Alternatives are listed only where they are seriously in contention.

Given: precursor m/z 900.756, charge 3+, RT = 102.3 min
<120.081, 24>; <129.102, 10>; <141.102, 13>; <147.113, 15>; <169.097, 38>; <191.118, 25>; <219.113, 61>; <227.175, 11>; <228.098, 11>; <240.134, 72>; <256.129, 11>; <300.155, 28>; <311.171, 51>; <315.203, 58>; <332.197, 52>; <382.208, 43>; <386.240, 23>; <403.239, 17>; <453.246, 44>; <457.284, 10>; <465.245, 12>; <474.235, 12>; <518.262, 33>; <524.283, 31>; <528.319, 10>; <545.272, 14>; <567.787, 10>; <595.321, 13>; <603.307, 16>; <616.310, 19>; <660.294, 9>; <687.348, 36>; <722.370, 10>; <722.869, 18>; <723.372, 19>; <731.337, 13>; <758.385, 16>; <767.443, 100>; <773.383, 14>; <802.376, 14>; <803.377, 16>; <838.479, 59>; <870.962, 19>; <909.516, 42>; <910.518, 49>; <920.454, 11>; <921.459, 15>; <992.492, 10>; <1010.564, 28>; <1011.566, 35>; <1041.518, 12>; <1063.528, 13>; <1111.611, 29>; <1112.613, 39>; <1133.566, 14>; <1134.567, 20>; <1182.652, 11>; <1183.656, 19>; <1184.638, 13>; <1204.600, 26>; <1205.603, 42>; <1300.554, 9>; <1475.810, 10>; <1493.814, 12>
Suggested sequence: SSAAQAIHPGYGFLSENMEFAELCK 0.60; else other 0.40
Measured neutral mass: 2699.246 Da
Ions assigned:
<120.081, 24> Imm-F; <129.102, 10> y1-H2O; <141.102, 13> ?; <147.113, 15> y1; <169.097, 38> ?; <191.118, 25> ?; <219.113, 61> ?; <227.175, 11> ?; <228.098, 11> b3-H2O; <240.134, 72> ?; <256.129, 11> ?; <300.155, 28> ?; <311.171, 51> ?; <315.203, 58> ?; <332.197, 52> ?; <382.208, 43> ?; <386.240, 23> ?; <403.239, 17> ?; <453.246, 44> ?; <457.284, 10> ?; <465.245, 12> ?; <474.235, 12> y4-H2O; <518.262, 33> ?; <524.283, 31> ?; <528.319, 10> ?; <545.272, 14> y5-H2O; <567.787, 10> ?; <595.321, 13> ?; <603.307, 16> ?; <616.310, 19> ?; <660.294, 9> ?; <687.348, 36> ?; <722.370, 10> ?; <722.869, 18> ?; <723.372, 19> ?; <731.337, 13> ?; <758.385, 16> ?; <767.443, 100> ?; <773.383, 14> ?; <802.376, 14> ?; <803.377, 16> ?; <838.479, 59> ?; <870.962, 19> ?; <909.516, 42> ?; <910.518, 49> ?; <920.454, 11> b10; <921.459, 15> ?; <992.492, 10> ?; <1010.564, 28> ?; <1011.566, 35> ?; <1041.518, 12> ?; <1063.528, 13> ?; <1111.611, 29> ?; <1112.613, 39> ?; <1133.566, 14> ?; <1134.567, 20> ?; <1182.652, 11> ?; <1183.656, 19> ?; <1184.638, 13> ?; <1204.600, 26> ?; <1205.603, 42> ?; <1300.554, 9> y11; <1475.810, 10> ?; <1493.814, 12> ?

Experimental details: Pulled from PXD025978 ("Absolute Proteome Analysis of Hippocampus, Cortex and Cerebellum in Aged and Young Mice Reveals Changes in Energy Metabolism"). The sample was sourced from Mus musculus. The proteins had been digested by trypsin. Measured on Q Exactive HF (HCD).